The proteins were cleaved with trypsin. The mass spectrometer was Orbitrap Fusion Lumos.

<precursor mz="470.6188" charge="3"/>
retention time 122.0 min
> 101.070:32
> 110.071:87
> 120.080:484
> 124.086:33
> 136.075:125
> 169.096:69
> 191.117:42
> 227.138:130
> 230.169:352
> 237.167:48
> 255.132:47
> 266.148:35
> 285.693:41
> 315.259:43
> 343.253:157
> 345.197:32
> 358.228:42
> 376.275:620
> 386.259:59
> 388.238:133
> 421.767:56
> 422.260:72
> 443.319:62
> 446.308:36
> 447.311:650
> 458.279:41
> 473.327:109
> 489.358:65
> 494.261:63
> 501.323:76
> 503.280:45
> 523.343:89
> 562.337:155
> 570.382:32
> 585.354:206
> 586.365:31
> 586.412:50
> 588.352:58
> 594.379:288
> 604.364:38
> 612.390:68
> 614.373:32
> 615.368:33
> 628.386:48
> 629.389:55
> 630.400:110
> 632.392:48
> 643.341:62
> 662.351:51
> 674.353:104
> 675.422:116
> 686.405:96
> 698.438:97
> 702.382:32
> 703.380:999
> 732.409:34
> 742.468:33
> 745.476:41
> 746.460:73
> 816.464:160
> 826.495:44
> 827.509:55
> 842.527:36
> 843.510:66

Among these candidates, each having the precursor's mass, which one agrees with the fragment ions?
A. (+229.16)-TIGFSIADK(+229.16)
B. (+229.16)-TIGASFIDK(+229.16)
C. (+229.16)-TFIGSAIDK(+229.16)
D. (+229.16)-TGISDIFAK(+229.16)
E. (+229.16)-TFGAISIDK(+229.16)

Answer: D
Matches among the b and y ions: 4 for A, 2 for B, 2 for C, 8 for D and 1 for E.

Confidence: near certain, 99%
Peak labels: {"120.080": "imm. F", "230.169": "intact tag", "376.275": "y1+", "388.238": "b2+", "447.311": "y2+", "473.327": "a3+", "501.323": "b3+", "588.352": "b4+", "594.379": "y3+", "703.380": "b5+", "816.464": "b6+"}